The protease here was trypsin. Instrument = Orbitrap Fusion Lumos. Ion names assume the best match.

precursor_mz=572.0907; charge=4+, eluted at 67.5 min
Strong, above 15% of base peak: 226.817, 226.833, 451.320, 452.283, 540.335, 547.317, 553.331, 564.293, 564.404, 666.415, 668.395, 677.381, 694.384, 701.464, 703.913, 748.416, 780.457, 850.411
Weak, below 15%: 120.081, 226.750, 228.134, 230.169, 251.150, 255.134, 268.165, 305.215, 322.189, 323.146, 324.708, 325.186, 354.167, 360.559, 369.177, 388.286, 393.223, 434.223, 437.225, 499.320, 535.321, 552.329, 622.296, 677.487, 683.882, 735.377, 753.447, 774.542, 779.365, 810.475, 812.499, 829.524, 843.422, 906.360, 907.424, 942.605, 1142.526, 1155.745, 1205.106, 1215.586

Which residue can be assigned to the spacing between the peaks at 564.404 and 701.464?
Spacing 137.060 -> histidine (H), residue mass 137.059.

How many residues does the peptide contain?
15 amino acid residues.

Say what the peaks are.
{"imm(F)": 120.081, "int IN": 228.134, "int HL": 251.150, "intact tag": 305.215, "int NAH": 323.146, "y6+++": 360.559, "y1": 451.320, "b1": 452.283, "b2-H2O": 535.321, "y6++": 540.335, "b2": 553.331, "y2": 564.404, "b3": 666.415, "y9++": 668.395, "y3": 701.464, "y10++": 703.913, "y11++": 753.447, "b4": 780.457, "y12++": 810.475, "y4-NH3": 812.499, "y4": 829.524, "y5": 942.605}

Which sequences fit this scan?
  [TMTpro]-FTINVAANAHLQHIK[TMTpro], probability 99%
Probably co-isolated: [TMTpro]-QNFIQGEAEAFR (3+), giving y2 322.189, y3 393.223, b2 547.317, b3 694.384, y7 779.365, y8 907.424